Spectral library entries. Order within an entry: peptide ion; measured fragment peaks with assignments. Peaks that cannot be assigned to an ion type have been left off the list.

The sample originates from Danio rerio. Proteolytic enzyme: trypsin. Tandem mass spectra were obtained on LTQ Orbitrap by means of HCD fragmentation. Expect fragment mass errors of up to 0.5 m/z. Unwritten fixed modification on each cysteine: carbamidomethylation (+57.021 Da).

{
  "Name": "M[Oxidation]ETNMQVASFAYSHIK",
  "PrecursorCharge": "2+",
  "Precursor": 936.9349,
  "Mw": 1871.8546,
  "m_z": [249.15,259.10,260.18,277.10,360.13,378.18,397.32,474.17,484.31,485.25,492.14,606.27,623.21,624.23,647.35,648.40,718.37,733.32,734.19,751.27,833.27,850.39,865.48,952.48,953.52,1005.50,1023.50,1122.57,1232.66,1233.63,1234.62,1250.67,1381.71,1495.66],
  "int": [120,162,247,596,90,277,196,166,344,140,177,84,406,127,290,154,241,117,117,185,121,112,209,536,362,93,1000,564,103,303,287,389,207,165],
  "assignment": ["a_2","b_2-H2O","y_2","b_2","b_3-H2O","b_3","y_3","b_4-H2O","y_4","y_4 M+1","b_4","b_5-NH3","b_5","b_5 M+1","y_5","y_5 M+1","y_6","b_6-H2O","b_6-NH3","b_6","b_7-NH3","b_7","y_7","y_8","y_8 M+1","y_9-H2O","y_9","y_10","y_11-H2O","y_11-NH3","y_11-NH3 M+1","y_11","y_12","y_13"]
}
Certainty: firm